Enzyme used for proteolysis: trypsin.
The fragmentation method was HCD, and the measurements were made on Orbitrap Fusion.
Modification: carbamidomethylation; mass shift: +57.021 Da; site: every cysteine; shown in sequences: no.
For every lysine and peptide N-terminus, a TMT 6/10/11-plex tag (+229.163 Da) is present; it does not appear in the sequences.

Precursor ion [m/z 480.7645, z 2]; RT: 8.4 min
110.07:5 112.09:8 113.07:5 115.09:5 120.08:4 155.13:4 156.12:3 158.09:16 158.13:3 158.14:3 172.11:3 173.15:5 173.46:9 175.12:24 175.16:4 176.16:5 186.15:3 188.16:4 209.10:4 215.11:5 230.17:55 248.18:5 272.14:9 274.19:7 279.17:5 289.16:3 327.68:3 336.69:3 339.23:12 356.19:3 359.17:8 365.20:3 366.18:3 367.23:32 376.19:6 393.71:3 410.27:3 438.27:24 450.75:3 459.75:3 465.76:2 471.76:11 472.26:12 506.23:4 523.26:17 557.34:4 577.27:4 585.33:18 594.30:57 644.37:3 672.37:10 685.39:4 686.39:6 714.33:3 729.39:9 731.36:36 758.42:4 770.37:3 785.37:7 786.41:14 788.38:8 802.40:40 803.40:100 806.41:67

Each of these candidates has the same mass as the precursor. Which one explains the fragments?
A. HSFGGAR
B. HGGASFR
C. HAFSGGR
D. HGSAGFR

Selected: C, HAFSGGR.

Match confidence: 0.99
Matched peaks: {"y1": 175.12, "y3": 289.16, "y4": 376.19, "y5": 523.26, "y6": 594.30, "b1": 367.23, "b2": 438.27, "b3": 585.33, "b4": 672.37, "b4++": 336.69, "b5": 729.39, "b5++": 365.20, "b6": 786.41, "b6++": 393.71, "y1-NH3": 158.09, "y2-NH3": 215.11, "y3-NH3": 272.14, "y4-NH3": 359.17, "y5-NH3": 506.23, "y6-NH3": 577.27, "b4-H2O++": 327.68, "b5-H2O++": 356.19, "a1": 339.23, "a2": 410.27, "a3": 557.34, "a4": 644.37, "a6": 758.42, "precursor-H2O++": 471.76, "precursor-NH3++": 472.26, "Imm-H": 110.07, "Imm-R-NH3": 112.09, "Imm-F": 120.08, "intact tag": 230.17}